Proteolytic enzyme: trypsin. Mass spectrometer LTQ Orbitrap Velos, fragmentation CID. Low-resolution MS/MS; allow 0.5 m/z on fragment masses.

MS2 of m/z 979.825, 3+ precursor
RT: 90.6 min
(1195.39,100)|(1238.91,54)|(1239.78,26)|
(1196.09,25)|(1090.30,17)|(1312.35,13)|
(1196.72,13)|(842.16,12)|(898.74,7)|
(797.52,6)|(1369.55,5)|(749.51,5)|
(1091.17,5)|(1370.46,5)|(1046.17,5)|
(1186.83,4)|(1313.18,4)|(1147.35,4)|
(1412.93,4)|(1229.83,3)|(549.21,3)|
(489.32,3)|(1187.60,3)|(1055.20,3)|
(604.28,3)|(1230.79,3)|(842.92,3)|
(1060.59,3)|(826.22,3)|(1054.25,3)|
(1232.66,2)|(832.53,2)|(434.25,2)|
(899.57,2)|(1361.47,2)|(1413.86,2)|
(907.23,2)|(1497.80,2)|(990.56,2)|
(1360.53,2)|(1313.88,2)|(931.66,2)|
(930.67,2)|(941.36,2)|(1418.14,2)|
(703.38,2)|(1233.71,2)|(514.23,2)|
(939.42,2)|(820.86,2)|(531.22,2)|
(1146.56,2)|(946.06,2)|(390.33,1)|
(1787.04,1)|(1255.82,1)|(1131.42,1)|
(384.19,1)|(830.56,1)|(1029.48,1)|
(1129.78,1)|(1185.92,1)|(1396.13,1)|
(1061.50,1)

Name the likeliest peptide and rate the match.
ISNFSPIAQALLGQHQGDEVEVDVNEK (confidence 99%)

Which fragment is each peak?
434.25 a4
489.32 y4
549.21 b5
604.28 y5
749.51 y13++
826.22 y23+++
832.53 y7
842.16 y15++
898.74 y16++
1060.59 y9
1061.50 y9 M+1
1090.30 y20++
1195.39 y22++
1229.83 y23-H2O++
1232.66 y11
1233.71 y11 M+1
1238.91 y23++
1312.35 y24++
1369.55 y25++
1412.93 y26++

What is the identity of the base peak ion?
Ion: y22++. m/z: 1195.39. Corresponds to the last 22 residues (PIAQALLGQHQGDEVEVDVNEK), charge 2+.

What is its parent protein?
Transcription elongation factor GreA (greA, Q5ZZL8, Mesomycoplasma hyopneumoniae), residues 123 to 149.